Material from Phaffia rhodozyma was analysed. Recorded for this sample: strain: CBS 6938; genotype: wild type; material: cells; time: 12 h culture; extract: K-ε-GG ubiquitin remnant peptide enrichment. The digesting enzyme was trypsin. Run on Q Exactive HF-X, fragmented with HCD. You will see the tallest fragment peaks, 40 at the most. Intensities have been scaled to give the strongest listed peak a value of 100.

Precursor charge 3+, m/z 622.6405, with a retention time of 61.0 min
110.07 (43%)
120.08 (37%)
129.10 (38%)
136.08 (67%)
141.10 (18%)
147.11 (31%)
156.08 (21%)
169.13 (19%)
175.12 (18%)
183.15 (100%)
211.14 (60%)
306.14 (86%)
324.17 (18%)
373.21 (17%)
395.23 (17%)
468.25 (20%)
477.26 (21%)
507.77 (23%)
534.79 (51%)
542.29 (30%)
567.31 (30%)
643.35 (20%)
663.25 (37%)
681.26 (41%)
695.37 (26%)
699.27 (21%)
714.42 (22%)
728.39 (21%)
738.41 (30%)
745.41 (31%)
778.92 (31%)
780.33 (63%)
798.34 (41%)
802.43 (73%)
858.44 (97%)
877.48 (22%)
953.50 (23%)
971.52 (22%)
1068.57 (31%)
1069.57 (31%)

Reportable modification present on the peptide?
No reportable modification.

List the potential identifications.
DQHGSSSVPIYQTATFK
Assignment confidence: 99%

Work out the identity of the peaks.
147.11  y1
395.23  y3
567.31  y5
695.37  y6
858.44  y7
971.52  y8
1068.57  y9
534.79  y9^2
699.27  b7
798.34  b8
129.10  y1-H2O
953.50  y8-H2O
477.26  y8-H2O^2
681.26  b7-H2O
780.33  b8-H2O
183.15  int(PI-CO)
211.14  int(PI)
110.07  immonium H
120.08  immonium F
136.08  immonium Y
1069.57  y9 M+1

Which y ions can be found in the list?
y1, y3, y5, y6, y7, y8 and y9.

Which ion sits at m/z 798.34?
The peak at m/z 798.34 comes from b8, that is, the first 8 residues (DQHGSSSV), charge 1+.

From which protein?
Cystathionine beta-lyase (A0A0F7SJU0), residues 47 to 63.